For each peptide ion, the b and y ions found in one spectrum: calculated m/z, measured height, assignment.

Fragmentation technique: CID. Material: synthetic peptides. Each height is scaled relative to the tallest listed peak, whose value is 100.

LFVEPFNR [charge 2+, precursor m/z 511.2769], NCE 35
175.119(2) = y1
261.160(52) = b2
267.145(3) = y4^2
289.162(1) = y2
360.228(19) = b3
381.201(10) = y6^2
436.230(2) = y3
454.735(8) = y7^2
489.271(40) = b4
533.283(65) = y4
662.326(46) = y5
761.394(100) = y6
847.435(1) = b7
908.462(2) = y7

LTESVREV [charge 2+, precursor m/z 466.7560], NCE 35
215.139(38) = b2
247.129(3) = y2
344.182(5) = b3
359.690(6) = y6^2
403.230(23) = y3
408.217(16) = b7^2
410.214(7) = y7^2
431.214(12) = b4
502.298(13) = y4
530.282(4) = b5
589.330(36) = y5
686.383(8) = b6
718.373(100) = y6
815.426(10) = b7
819.421(12) = y7

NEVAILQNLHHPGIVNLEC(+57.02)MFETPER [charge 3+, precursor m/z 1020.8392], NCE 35
343.161(13) = b3
401.214(10) = y3
414.198(11) = b4
502.262(22) = y4
527.282(9) = b5
631.305(9) = y5
635.339(2) = b11^2
640.366(4) = b6
656.289(1) = y10^2
712.376(8) = b13^2
713.310(3) = y11^2
768.918(31) = b14^2
778.373(17) = y6
818.452(15) = b15^2
819.387(21) = y13^2
875.473(25) = b16^2
882.468(3) = b8
896.424(59) = y15^2
909.413(11) = y7
932.015(25) = b17^2
964.953(19) = y16^2
995.552(9) = b9
996.537(31) = b18^2
1033.483(13) = y17^2
1069.444(29) = y8
1076.552(9) = b19^2
1090.025(12) = y18^2
1132.611(14) = b10
1142.072(11) = b20^2
1147.046(31) = y19^2
1198.487(28) = y9
1211.076(29) = y20^2
1215.606(13) = b21^2
1267.618(100) = y21^2
1269.670(41) = b11
1280.128(36) = b22^2
1311.571(15) = y10
1324.160(48) = y22^2
1330.652(13) = b23^2
1359.678(83) = y23^2
1409.212(12) = y24^2
1425.614(28) = y11
1443.699(7) = b25^2
1524.682(18) = y12
1536.828(4) = b14
1635.897(2) = b15
1637.766(3) = y13
1694.788(3) = y14
1791.840(23) = y15
1928.899(3) = y16

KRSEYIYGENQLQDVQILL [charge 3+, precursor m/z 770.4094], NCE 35
245.186(3) = y2
389.216(1) = b6^2
470.748(2) = b7^2
563.780(2) = b9^2
684.831(2) = b11^2
741.373(2) = b12^2
805.402(3) = b13^2
828.483(1) = y7
862.916(2) = b14^2
912.450(6) = b15^2
976.479(32) = b16^2
1033.021(100) = b17^2
1089.563(31) = b18^2
1091.063(12) = y18^2

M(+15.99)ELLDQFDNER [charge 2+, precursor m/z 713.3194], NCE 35
277.085(21) = b2
304.162(8) = y2
390.169(63) = b3
418.204(15) = y3
503.253(22) = b4
518.738(3) = y8^2
533.231(24) = y4
575.280(9) = y9^2
618.280(26) = b5
639.802(4) = y10^2
680.300(64) = y5
746.339(14) = b6
808.358(40) = y6
893.407(12) = b7
923.385(100) = y7
1008.434(10) = b8
1036.469(77) = y8
1122.477(5) = b9
1149.553(33) = y9
1251.520(6) = b10
1278.596(6) = y10

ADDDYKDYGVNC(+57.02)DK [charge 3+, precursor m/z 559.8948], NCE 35
187.071(7) = b2
262.140(2) = y2
268.610(2) = y4^2
302.098(4) = b3
318.145(3) = y5^2
346.655(4) = y6^2
412.159(3) = b7^2
417.125(5) = b4
422.170(4) = y3
428.187(6) = y7^2
485.700(2) = y8^2
493.691(9) = b8^2
522.201(6) = b9^2
536.213(49) = y4
549.748(8) = y9^2
571.735(3) = b10^2
580.189(5) = b5
628.757(2) = b11^2
631.280(18) = y10^2
635.282(7) = y5
688.793(27) = y11^2
692.303(18) = y6
708.284(3) = b6
746.306(100) = y12^2
766.286(2) = b13^2
803.820(25) = y13^2
823.310(3) = b7
855.367(2) = y7
970.393(2) = y8
986.374(3) = b8
1043.395(6) = b9

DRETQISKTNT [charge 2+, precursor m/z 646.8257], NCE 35
272.135(3) = b2
335.156(3) = y3
372.188(2) = b6^2
396.217(4) = y7^2
401.178(11) = b3
415.704(1) = b7^2
463.251(19) = y4
479.751(3) = b8^2
502.226(8) = b4
530.275(41) = b9^2
550.283(37) = y5
587.297(83) = b10^2
589.312(100) = y10^2
630.284(42) = b5
663.367(4) = y6
743.368(88) = b6
791.426(2) = y7
830.400(54) = b7
892.473(4) = y8
958.495(73) = b8
1021.516(4) = y9
1059.543(7) = b9

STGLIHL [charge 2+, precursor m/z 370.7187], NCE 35
189.087(36) = b2
246.108(1) = b3
269.161(4) = y2
327.203(4) = y6^2
359.193(8) = b4
382.245(14) = y3
472.277(2) = b5
495.329(3) = y4
552.350(100) = y5
609.336(2) = b6
653.398(1) = y6

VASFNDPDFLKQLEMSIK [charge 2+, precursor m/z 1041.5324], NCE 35
347.229(4) = y3
478.269(9) = y4
519.256(2) = b5
545.320(2) = y9^2
607.312(7) = y5
617.809(6) = b11^2
618.855(2) = y10^2
634.283(18) = b6
676.368(3) = y11^2
720.396(8) = y6
724.895(31) = y12^2
738.380(1) = b13^2
782.408(3) = y13^2
802.901(1) = b14^2
839.429(9) = y14^2
846.363(6) = b8
848.455(13) = y7
868.422(2) = b15^2
911.938(3) = b16^2
912.964(9) = y15^2
956.480(40) = y16^2
968.480(2) = b17^2
976.550(16) = y8
991.998(9) = y17^2
993.431(6) = b9
1089.634(11) = y9
1106.515(6) = b10
1234.610(2) = b11
1236.702(19) = y10
1351.729(3) = y11
1362.669(3) = b12
1448.782(100) = y12
1475.753(4) = b13
1563.809(8) = y13
1604.796(7) = b14
1677.852(5) = y14
1735.836(3) = b15
1822.868(2) = b16
1824.920(1) = y15

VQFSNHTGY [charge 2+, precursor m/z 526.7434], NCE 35
182.081(2) = y1
228.134(34) = b2
239.103(2) = y2
340.150(2) = y3
375.203(8) = b3
407.696(1) = b7^2
413.180(2) = y7^2
436.206(2) = b8^2
462.235(1) = b4
477.209(11) = y4
591.252(3) = y5
678.284(18) = y6
713.337(3) = b6
814.384(3) = b7
825.353(100) = y7
871.406(3) = b8
953.411(1) = y8

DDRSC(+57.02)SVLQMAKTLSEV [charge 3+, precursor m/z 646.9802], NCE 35
247.129(2) = y2
334.161(9) = y3
374.216(2) = y7^2
387.162(2) = b3
410.666(2) = b7^2
439.736(2) = y8^2
447.245(2) = y4
467.208(8) = b8^2
474.194(1) = b4
503.766(3) = y9^2
531.238(18) = b9^2
548.293(24) = y5
560.308(6) = y10^2
596.758(27) = b10^2
609.842(3) = y11^2
632.276(13) = b11^2
634.225(2) = b5
676.388(7) = y6
696.324(7) = b12^2
721.257(3) = b6
733.373(1) = y13^2
746.848(7) = b13^2
747.425(15) = y7
803.390(100) = b14^2
820.325(7) = b7
846.906(19) = b15^2
854.940(2) = y15^2
878.465(7) = y8
911.427(100) = b16^2
912.453(20) = y16^2
933.409(5) = b8
1006.524(3) = y9
1061.468(3) = b9
1263.546(2) = b11

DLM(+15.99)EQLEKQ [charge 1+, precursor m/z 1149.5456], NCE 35
376.154(7) = b3
404.214(5) = y3
505.196(13) = b4
517.298(13) = y4
633.255(30) = b5
645.357(14) = y5
746.339(80) = b6
774.399(11) = y6
875.382(100) = b7
921.435(13) = y7
1003.477(17) = b8
1034.519(57) = y8